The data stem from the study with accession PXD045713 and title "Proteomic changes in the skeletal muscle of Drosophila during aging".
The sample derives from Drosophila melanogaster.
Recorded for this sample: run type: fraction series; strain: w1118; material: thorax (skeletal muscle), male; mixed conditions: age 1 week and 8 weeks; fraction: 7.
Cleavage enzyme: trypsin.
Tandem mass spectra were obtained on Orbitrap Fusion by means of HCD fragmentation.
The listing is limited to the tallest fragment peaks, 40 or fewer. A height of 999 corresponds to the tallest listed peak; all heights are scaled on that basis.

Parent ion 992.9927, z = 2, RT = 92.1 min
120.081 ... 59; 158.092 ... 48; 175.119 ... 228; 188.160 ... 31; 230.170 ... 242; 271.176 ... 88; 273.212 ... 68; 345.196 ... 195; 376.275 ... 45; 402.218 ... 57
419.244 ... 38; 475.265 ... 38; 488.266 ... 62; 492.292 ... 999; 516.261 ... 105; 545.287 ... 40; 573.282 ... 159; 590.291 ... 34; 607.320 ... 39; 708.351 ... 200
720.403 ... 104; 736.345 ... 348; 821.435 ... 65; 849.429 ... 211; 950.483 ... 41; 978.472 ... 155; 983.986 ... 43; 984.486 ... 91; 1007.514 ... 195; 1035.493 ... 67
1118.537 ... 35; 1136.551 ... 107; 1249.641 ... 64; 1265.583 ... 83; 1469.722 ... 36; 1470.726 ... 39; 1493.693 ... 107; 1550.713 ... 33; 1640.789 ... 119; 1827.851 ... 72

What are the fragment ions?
[(175.119, "y_1"), (492.292, "y_4"), (607.320, "y_5"), (720.403, "y_6"), (1007.514, "y_9"), (1249.641, "y_11"), (1469.722, "y_13"), (1640.789, "y_15"), (345.196, "b_1"), (402.218, "b_2"), (516.261, "b_3"), (573.282, "b_4"), (736.345, "b_5"), (849.429, "b_6"), (978.472, "b_7"), (1035.493, "b_8"), (1136.551, "b_9"), (1265.583, "b_10"), (1493.693, "b_12"), (1550.713, "b_13"), (158.092, "y_1-NH3"), (271.176, "y_2-NH3"), (475.265, "y_4-NH3"), (590.291, "y_5-NH3"), (1118.537, "b_9-H2O"), (488.266, "a_3"), (545.287, "a_4"), (708.351, "a_5"), (821.435, "a_6"), (983.986, "precursor-H2O++"), (984.486, "precursor-NH3++"), (120.081, "F immonium"), (230.170, "tag ion"), (1470.726, "y_13 13C")]

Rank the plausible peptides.
[TMT6plex]-DGNGYIEGTELDGFLR (99%)

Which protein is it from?
Calbindin-32 (Cbp53E, P41044), residues 50 to 65.